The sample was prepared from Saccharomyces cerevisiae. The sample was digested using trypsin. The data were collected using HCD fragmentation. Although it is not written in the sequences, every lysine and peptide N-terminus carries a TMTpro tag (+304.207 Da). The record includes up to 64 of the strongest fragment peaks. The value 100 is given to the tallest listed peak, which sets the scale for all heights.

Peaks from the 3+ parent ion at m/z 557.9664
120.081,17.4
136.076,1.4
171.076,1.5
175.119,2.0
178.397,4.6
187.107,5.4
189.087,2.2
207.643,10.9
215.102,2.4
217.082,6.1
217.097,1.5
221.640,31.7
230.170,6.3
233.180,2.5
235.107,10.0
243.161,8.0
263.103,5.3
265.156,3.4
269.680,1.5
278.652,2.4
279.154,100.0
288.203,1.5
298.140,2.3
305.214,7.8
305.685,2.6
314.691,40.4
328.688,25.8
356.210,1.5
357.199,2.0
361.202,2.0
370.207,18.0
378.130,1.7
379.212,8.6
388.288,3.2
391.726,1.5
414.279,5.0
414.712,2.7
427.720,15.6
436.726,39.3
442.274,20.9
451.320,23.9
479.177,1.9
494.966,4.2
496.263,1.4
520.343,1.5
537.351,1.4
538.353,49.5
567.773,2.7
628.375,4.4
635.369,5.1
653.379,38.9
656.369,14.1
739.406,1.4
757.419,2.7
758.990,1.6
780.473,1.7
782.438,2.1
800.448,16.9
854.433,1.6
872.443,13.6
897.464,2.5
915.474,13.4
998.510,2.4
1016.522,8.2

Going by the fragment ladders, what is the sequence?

From precursor m/z 557.9664 and charge 3+, the neutral mass comes to 1670.877 Da.

y ladder, read from the C-terminal end, beginning with water plus a proton (19.018):
y1 451.320: +432.302 = K(+304.21)
y2 538.353: +87.033 = S
y3 653.379: +115.026 = D
y4 800.448: +147.069 = F
y5 915.474: +115.026 = D
y6 1016.522: +101.048 = T
From the final y ion to the whole peptide (MH+): 655.36 = unidentified residues

Reading from the N-terminal end, the b series starts at a proton (1.007):
b1 442.274: +441.267 = H with the terminal +304.21
b3 656.369: +214.095 = a gap, perhaps D + V
b4 757.419: +101.050 = T
b5 872.443: +115.024 = D

Together the steps give H{214.095}TDFDSK, with each open stretch written as its mass.

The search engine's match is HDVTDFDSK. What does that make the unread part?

- DV: calculated 214.095, observed 214.095
Its calculated mass is 1670.876 Da, and the precursor gives 1670.877.

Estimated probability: 0.99
Labelled peaks: [(279.154, "b2++"), (538.353, "y2"), (436.726, "b5++"), (653.379, "y3"), (221.640, "b1++"), (328.688, "b3++"), (451.320, "y1"), (442.274, "b1"), (370.207, "b4-H2O++"), (120.081, "immonium F"), (800.448, "y4"), (427.720, "b5-H2O++"), (656.369, "b3"), (872.443, "b5"), (915.474, "y5"), (235.107, "int DF-CO"), (379.212, "b4++"), (1016.522, "y6"), (305.214, "cleaved tag"), (217.082, "int TD"), (187.107, "int DV-CO"), (263.103, "int DF"), (635.369, "y3-H2O"), (414.279, "a1"), (628.375, "a3"), (567.773, "b7++"), (757.419, "b4"), (897.464, "y5-H2O"), (998.510, "y6-H2O"), (215.102, "int DV"), (189.087, "int TD-CO"), (782.438, "y4-H2O"), (479.177, "int TDFD"), (378.130, "int DFD"), (854.433, "b5-H2O"), (520.343, "y2-H2O"), (269.680, "y2++"), (391.726, "y4-H2O++"), (739.406, "b4-H2O")]